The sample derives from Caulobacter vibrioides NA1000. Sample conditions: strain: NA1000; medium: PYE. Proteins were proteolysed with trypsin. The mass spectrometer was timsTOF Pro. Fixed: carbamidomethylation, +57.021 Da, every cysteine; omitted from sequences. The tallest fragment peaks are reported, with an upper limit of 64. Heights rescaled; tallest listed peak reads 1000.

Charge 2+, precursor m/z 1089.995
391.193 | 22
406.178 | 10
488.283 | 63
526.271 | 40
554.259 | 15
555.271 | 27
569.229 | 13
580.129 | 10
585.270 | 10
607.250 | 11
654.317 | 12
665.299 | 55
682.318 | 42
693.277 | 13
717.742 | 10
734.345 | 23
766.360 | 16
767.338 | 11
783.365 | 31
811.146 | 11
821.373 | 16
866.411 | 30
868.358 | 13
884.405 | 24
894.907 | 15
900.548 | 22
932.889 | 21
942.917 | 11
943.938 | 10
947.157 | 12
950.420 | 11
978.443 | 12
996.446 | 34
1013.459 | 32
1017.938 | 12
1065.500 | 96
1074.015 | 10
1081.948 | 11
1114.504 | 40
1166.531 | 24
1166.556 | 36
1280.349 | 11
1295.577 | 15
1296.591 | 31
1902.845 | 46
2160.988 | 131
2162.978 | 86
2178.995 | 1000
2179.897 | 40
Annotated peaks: 391.193: b3, 488.283: y5, 554.259: b4, 665.299: b6-17, 682.318: b6, 734.345: y7, 783.365: b7, 821.373: y8, 866.411: b8-18, 884.405: b8, 894.907: y17^2, 942.917: y18-18^2, 996.446: b9-17, 1013.459: b9, 1065.500: y10, 1114.504: b10, 1166.556: y11, 1295.577: y12, 1902.845: y18, 2178.995: precursor
Interpretation: LYNYGATTETPFSDMNGLGK
Match probability: 0.90
Lower-ranked matches: -
Mods: none; Elemental formula: C96H143N23O33S; Calculated mass: 2177.9939 Da; Intensity explained: 72%; Protein: Aminopeptidase N (CCNA_03680, A0A0H3CCT8); Measured neutral mass: 2177.975 Da; Order not fixed by the main ion series: L1-Y2, G5-A6, P11-F12, D14-M15, N16-K20